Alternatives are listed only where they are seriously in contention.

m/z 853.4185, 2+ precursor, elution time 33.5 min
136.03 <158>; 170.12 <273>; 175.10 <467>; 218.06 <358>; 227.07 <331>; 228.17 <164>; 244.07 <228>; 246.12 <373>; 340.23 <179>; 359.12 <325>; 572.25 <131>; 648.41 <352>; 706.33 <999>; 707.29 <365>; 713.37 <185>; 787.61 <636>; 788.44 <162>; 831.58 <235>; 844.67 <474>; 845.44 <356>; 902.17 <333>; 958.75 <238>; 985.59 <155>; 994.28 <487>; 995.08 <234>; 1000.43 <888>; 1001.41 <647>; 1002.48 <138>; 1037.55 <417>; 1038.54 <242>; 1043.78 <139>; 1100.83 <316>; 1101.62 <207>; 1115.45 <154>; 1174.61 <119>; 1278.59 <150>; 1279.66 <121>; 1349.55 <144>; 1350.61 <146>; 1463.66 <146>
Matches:
1) SRLAYDGLNYNTYR (good)
PTMs: none | Elemental formula: C75H112N22O24 | Calculated monoisotopic mass: 1704.8220 Da | Mass error: +0.3 ppm | Cleavages seen: 6 of 13
Peaks accounted for: 136.03 -> immonium Y | 175.10 -> y1 | 227.07 -> b2-NH3 | 244.07 -> b2 | 340.23 -> b3-NH3 | 706.33 -> b6 | 707.29 -> b6 13C | 844.67 -> prec-H2O^2 | 1000.43 -> y8 | 1001.41 -> y8 13C | 1115.45 -> y9 | 1278.59 -> y10 | 1279.66 -> y10 13C | 1349.55 -> y11 | 1350.61 -> b12-H2O

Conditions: Proteolysis: trypsin. Mass spectrometer Orbitrap Fusion, fragmentation HCD. Fragments were measured at unit resolution, so match them within 0.5 m/z.